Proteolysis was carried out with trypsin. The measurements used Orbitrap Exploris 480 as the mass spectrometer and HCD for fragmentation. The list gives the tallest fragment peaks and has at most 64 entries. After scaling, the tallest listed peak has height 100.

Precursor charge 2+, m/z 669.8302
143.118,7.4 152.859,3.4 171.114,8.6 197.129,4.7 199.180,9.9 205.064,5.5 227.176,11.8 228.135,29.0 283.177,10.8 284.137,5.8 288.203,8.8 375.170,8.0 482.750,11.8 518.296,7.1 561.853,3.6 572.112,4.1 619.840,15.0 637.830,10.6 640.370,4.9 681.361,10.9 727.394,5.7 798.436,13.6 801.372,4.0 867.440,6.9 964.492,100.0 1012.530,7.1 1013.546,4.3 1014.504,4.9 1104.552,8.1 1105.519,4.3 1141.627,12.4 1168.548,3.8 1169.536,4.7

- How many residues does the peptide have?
  Number of residues: 11.

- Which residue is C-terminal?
  R (arginine).

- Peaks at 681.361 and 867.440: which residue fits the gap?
  The separation is 186.079, consistent with tryptophan (W) at residue mass 186.079.

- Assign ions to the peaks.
  143.12 a2 | 171.11 b2 | 205.06 int GM(ox) | 228.14 b3 | 288.20 y2 | 375.17 b4 | 482.75 y7 2+ | 518.30 y4 | 637.83 precursor-CH4SO 2+ | 681.36 y5 | 867.44 y6 | 964.49 y7 | 1104.55 y9-CH4SO | 1168.55 y9

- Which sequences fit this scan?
  VAGM(ox)PWYTELR (confidence 99%)